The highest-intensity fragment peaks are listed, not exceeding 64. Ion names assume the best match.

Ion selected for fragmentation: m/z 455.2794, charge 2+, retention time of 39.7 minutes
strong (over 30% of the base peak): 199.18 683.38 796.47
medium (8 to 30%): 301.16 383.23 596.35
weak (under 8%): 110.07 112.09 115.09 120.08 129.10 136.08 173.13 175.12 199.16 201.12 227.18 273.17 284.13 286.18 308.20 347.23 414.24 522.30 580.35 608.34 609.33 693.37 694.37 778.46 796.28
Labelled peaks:
R-NH3 immonium: 112.09
LS-CO internal: 173.13
a2: 199.18
LS internal: 201.12
b2: 227.18
y3: 286.18
SGR internal: 301.16
PPL internal: 308.20
y4: 383.23
LSGR internal: 414.24
y5-NH3: 522.30
y6: 596.35
y7: 683.38
y8-H2O: 778.46
y8: 796.47
Best candidate: ILSGRPPLG
Estimated confidence: confident, 99%
Calculated mass: 908.5444 Da
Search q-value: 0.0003
Organism: Homo sapiens

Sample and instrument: The sample comes from Homo sapiens. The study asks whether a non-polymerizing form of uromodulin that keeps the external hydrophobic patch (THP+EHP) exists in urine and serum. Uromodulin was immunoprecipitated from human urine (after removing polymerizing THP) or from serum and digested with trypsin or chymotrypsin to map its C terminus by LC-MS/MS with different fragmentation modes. Experimental condition: material: urine; method: Orbitrap Exploris 480, FAIMS 3 compensation voltages, 180 min gradient. Protease: trypsin. Fragmentation method: HCD.